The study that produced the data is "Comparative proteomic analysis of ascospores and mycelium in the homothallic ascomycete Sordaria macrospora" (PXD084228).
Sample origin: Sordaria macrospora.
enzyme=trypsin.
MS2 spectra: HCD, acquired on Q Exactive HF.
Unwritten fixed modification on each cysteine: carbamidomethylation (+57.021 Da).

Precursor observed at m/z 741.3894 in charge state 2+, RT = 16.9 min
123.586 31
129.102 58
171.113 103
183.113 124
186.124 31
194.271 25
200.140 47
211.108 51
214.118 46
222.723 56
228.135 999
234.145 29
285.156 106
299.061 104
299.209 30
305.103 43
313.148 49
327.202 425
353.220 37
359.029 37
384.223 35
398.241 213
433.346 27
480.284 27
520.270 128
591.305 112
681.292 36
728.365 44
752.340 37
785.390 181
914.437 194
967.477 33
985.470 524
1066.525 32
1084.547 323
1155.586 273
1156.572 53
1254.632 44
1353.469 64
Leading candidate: LNVAVAEGHASQASK (prob. 99%)
Modified residues: none
Calculated monoisotopic mass: 1480.7634 Da
Mass error: +0.6 ppm
Bonds covered: 10 of 14
Protein match: Imidazoleglycerol-phosphate dehydratase (SMACR_03994, A0A8S8ZKN6)
Species: Sordaria macrospora
Order taken from the database: L1-N2, S11-A13, S14-K15
Marked peaks: y1-H2O at 129.10, internal VA at 171.11, internal NV-CO at 186.12, a2 at 200.14, b2-NH3 at 211.11, internal NV at 214.12, b2 at 228.14, y2 at 234.15, internal NVA at 285.16, a3 at 299.21, b3 at 327.20, internal NVAV at 384.22, b4 at 398.24, b5-NH3 at 480.28, y5 at 520.27, y6 at 591.31, y7 at 728.37, y8 at 785.39, y9 at 914.44, y10-H2O at 967.48, y10 at 985.47, y11-H2O at 1066.53, y11 at 1084.55, y12 at 1155.59, y13 at 1254.63